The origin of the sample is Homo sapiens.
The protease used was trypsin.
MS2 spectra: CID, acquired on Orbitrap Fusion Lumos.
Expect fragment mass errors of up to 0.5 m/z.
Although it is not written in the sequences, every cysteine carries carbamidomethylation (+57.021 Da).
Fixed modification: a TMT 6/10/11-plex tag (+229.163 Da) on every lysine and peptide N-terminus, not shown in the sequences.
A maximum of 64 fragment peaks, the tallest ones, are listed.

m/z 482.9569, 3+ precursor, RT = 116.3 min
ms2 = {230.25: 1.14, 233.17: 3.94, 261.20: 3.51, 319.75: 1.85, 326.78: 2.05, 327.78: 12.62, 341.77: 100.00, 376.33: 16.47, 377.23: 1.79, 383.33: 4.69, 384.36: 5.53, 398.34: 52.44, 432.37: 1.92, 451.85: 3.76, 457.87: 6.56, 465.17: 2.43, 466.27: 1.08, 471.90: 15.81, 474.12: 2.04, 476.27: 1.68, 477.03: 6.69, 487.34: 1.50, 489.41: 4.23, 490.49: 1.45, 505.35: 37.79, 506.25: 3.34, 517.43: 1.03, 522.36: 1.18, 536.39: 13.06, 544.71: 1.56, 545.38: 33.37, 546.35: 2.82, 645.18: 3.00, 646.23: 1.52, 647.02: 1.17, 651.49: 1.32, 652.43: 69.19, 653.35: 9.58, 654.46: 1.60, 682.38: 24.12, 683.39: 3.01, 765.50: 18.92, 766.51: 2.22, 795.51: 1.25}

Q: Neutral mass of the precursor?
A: Using (m/z − 1.00728) × 3, the mass is 1445.849 Da.

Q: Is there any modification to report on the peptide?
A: No, none.

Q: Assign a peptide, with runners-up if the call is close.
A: AMLHLFEK
Conf.: 99%

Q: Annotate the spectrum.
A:
m/z 341.77: b4++
m/z 652.43: y3
m/z 398.34: b5++
m/z 505.35: y2
m/z 545.38: b3
m/z 682.38: b4
m/z 765.50: y4
m/z 376.33: y1
m/z 471.90: b6++
m/z 536.39: b7++
m/z 653.35: y3 iso1
m/z 477.03: prec-H2O+++
m/z 383.33: y4++
m/z 451.85: y5++
m/z 506.25: y2 iso1
m/z 683.39: b4 iso1
m/z 546.35: b3 iso1
m/z 766.51: y4 iso1
m/z 326.78: y3++
m/z 377.23: y1 iso1
m/z 795.51: b5

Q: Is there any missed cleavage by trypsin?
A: None.

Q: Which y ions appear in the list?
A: y1, y2, y3, y4 and y5.

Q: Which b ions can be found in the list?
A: b3, b4, b5, b6 and b7.

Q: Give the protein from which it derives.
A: Fanconi anemia group C protein (FANCC, Q00597), residues 253 to 260.